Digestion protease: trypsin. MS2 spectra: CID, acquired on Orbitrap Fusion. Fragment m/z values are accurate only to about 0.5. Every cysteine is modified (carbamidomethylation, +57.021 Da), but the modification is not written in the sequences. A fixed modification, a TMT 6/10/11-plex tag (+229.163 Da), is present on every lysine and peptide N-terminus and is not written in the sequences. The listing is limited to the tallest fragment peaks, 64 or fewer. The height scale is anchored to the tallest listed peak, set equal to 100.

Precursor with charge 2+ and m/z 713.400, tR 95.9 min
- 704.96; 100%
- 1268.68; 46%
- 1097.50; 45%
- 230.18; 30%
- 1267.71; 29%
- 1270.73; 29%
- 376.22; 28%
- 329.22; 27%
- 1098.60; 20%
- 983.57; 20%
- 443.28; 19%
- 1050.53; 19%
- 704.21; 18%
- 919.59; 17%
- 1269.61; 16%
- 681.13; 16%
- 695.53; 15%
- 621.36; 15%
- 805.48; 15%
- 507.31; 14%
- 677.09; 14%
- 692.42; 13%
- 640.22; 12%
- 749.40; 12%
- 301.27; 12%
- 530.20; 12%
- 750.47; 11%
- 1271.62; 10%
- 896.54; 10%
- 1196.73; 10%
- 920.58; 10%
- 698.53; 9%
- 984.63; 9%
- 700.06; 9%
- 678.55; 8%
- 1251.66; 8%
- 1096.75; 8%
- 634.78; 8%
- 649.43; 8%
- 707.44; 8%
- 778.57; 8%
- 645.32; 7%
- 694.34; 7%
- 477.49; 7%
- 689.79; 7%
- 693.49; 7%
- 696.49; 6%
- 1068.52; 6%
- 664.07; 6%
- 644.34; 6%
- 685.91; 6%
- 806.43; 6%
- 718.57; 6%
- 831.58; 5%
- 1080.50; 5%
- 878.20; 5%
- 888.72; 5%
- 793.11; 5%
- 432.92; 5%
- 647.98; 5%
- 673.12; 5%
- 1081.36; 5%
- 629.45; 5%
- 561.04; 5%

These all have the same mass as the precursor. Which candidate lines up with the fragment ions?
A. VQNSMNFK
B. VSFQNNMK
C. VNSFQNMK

Selected: C, VNSFQNMK.

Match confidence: 0.99
Annotation:
y7 1097.50
y1 376.22
b1 329.22
y7 isotope 1098.60
y6 983.57
b2 443.28
b7 1050.53
prec-H2O++ 704.21
b6 919.59
y3 621.36
b5 805.48
y2 507.31
y4 749.40
a1 301.27
b3 530.20
y5 896.54
b6 isotope 920.58
y6 isotope 984.63
a4 649.43
b5 isotope 806.43
y7-NH3 1080.50